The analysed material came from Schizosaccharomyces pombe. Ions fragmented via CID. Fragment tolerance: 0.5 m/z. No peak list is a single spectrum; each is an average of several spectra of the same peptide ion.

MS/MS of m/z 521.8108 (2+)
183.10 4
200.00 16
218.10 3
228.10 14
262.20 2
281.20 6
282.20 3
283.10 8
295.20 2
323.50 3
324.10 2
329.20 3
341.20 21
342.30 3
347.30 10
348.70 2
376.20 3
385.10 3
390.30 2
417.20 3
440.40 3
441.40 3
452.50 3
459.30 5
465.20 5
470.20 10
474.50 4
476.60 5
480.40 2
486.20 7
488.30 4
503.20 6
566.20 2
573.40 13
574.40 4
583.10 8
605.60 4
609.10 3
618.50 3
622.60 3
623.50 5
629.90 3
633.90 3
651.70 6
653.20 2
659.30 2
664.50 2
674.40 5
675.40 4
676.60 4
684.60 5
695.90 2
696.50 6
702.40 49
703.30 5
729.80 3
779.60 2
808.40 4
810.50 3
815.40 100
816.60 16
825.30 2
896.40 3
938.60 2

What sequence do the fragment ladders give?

Precursor m/z 521.8108 at 2+ works out to 1041.607 Da neutral mass.

y ions: C-terminus first, starting mass water plus a proton (19.018):
y2 218.10: +199.08 = a mass that would fit A + K/Q
y3 347.30: +129.20 = E
y5 573.40: +226.10 = a mass that would fit E + P, or L/I + L/I
y6 702.40: +129.00 = E
y7 815.40: +113.00 = L/I
End of the y ladder to MH+: 227.21 = a mass that would fit A + R, or K/Q + V, or L/I + N

b-ion series, N-terminus onward, starting at 1.007 (a proton):
b2 228.10: +227.09 = a mass that would fit A + R, or K/Q + V, or L/I + N
b3 341.20: +113.10 = L/I
b4 470.20: +129.00 = E
b6 696.50: +226.30 = a mass that would fit E + P, or L/I + L/I
b8 896.40: +199.90 = a mass that would fit A + E, or C + P, or L/I + S, or T + V
MH+ less water exceeds the last b ion by 128.20, corresponding to K/Q

The complement of y 218.10 lies 70.88 from b 896.40: A

Combined: [227.09 Da]LE[226.30 Da]EA(K/Q). These steps give only the mass of each gap. Any L could be I.

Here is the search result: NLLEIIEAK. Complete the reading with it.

227.09: NL, 227.127 by calculation
226.30: II, 226.168 by calculation
Peptide mass: 1041.607 Da (calculated).

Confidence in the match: 0.99
Peak labels:
y7	815.40
y6	702.40
b3	341.20
y7 M+1	816.60
a2 or y2-H2O	200.00
b2	228.10
y5	573.40
y3	347.30
b4	470.20
b6	696.50
y6 M+1	703.30
b7-NH3	808.40
y5 M+1	574.40
b8	896.40
y2	218.10
y3-H2O	329.20
b3-NH3	324.10